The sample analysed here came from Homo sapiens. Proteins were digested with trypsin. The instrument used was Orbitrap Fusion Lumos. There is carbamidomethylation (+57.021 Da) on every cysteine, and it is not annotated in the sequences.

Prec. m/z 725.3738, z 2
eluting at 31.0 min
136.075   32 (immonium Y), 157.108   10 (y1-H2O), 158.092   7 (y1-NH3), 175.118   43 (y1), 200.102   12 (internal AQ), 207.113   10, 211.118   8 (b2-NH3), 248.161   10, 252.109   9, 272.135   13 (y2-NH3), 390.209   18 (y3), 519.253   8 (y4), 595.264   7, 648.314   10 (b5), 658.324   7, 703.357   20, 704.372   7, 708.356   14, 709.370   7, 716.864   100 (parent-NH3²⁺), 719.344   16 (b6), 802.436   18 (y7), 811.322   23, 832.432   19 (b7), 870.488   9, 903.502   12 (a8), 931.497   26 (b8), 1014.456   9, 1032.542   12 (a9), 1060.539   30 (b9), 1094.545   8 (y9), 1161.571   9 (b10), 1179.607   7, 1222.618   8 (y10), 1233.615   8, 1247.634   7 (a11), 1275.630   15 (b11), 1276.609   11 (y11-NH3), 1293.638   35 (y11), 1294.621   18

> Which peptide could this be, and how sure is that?
* RAQYEALVETNR [99%]